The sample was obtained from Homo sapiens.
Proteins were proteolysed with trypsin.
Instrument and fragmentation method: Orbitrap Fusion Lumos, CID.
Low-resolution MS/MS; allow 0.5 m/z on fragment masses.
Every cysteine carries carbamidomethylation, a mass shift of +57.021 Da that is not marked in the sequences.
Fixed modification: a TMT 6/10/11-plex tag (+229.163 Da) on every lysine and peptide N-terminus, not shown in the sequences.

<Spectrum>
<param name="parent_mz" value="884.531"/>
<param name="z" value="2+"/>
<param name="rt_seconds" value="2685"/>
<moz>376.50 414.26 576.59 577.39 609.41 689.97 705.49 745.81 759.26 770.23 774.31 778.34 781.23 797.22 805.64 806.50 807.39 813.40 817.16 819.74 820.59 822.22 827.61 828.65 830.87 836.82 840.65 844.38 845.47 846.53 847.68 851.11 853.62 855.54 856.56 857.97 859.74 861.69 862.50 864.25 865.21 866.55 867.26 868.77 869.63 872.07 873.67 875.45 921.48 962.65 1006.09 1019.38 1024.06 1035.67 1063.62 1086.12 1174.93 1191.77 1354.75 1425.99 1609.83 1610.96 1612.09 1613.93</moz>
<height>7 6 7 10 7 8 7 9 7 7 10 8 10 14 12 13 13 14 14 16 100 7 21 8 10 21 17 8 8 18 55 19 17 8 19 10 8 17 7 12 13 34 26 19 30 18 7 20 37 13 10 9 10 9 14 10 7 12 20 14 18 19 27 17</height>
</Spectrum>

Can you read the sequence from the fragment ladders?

The precursor ion (m/z 884.531, charge 2+) has a neutral mass of 1767.047 Da.

Series: y; read from: C-terminus; start: water plus a proton (19.018):
y1 376.50: +357.48 = K(+229.16)
y3 847.68: +471.18 = a gap consistent with K(+229.16) + N
y4 962.65: +114.97 = D
y5 1063.62: +100.97 = T
y6 1191.77: +128.15 = Q
y7 1354.75: +162.98 = Y
y8 1425.99: +71.24 = A
End of the y ladder to MH+: 342.06 = L/I with the terminal +229.16

b series read N-terminus first; origin at a proton (1.007):
b2 414.26: +413.25 = a gap consistent with A + L/I, or P + S, after taking off the terminal +229.16
b3 577.39: +163.13 = Y
b4 705.49: +128.10 = Q
b5 806.50: +101.01 = T
b6 921.48: +114.98 = D
b7 1035.67: +114.19 = N
Remainder from the last b ion to MH+ minus water: 714.37 = possibly K(+229.16) + K(+229.16)

Across the two ladders, b 1035.67 to the complement of y 376.50: 356.89 = K(+229.16)

Spectrum assigned to LAYQTDNKK (calc. 1767.050 Da). These steps cannot tell L from I.

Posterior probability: 99%
Ions assigned:
847.68	y3
921.48	b6
1354.75	y7
875.45	precursor-H2O^2
1063.62	y5
1425.99	y8
962.65	y4
806.50	b5
1191.77	y6
577.39	b3
1035.67	b7
778.34	a5
705.49	b4
376.50	y1
414.26	b2